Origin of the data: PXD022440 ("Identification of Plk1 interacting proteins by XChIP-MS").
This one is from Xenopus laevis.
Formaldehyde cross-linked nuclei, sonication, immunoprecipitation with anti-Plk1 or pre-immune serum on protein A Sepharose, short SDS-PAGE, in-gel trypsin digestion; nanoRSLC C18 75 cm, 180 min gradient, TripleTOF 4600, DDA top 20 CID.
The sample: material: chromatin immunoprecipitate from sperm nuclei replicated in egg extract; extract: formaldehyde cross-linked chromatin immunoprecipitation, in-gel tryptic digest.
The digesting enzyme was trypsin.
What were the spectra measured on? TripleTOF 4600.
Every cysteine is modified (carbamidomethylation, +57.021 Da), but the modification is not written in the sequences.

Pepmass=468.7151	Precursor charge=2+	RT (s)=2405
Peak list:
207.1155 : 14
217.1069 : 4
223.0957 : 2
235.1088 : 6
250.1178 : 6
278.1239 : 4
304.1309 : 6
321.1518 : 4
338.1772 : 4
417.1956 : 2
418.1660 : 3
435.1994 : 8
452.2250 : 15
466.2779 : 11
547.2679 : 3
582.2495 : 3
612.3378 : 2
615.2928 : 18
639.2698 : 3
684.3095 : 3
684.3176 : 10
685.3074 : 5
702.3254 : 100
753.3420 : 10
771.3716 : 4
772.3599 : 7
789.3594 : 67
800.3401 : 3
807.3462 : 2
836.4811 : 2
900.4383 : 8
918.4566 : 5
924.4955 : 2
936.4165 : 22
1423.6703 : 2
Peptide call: FSSYNYR, probability 0.99
Elemental formula: C43H57N11O13; Mass error: +2.0 ppm; Share of listed intensity explained: 65%; Source protein: LYR motif-containing protein 4 (lyrm4, Q6DCS1); Protein's organism: Xenopus laevis; Precursor neutral mass: 935.416 Da; Residues the ladder does not order: N5-R7
Peak labels: 207.1155 a2; 235.1088 b2; 304.1309 b3-H2O; 435.1994 y3-NH3; 452.2250 y3; 615.2928 y4; 684.3095 y5-H2O; 685.3074 y5-NH3; 702.3254 y5; 789.3594 y6